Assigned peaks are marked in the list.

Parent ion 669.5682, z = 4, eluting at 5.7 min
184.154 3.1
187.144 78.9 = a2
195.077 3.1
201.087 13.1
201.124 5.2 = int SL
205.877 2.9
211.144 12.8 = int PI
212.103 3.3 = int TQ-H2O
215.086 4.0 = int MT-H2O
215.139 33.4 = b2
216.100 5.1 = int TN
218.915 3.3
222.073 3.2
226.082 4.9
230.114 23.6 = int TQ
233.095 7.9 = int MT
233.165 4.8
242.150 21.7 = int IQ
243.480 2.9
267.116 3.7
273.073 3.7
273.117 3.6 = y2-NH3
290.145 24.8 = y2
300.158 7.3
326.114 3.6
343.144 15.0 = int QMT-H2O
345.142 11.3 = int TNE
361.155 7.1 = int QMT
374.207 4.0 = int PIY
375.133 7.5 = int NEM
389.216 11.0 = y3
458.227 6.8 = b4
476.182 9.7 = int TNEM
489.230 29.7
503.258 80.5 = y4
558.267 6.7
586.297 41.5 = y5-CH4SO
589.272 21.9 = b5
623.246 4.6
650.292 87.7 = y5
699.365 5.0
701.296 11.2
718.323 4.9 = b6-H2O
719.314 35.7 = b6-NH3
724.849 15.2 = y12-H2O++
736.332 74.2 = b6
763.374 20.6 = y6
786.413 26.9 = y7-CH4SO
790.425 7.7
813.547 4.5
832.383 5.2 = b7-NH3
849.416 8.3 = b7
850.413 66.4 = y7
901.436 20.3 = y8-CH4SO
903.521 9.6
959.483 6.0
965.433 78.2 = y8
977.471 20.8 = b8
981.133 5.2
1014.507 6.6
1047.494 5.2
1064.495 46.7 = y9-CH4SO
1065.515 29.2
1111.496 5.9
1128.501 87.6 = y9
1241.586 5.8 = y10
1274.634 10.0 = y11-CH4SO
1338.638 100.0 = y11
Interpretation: ITNEMFIQMTQPIYDSLM[+15.9949]NVDR (0.99)
Formula: C115H183N29O38S3; Theoretical neutral mass: 2674.2441 Da; Backbone bonds with an ion: 16 of 21; Observed mass: 2674.244 Da

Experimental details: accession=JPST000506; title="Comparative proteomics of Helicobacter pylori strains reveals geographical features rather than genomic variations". Sample conditions: organism: Helicobacter pylori. Enzyme used for proteolysis: trypsin.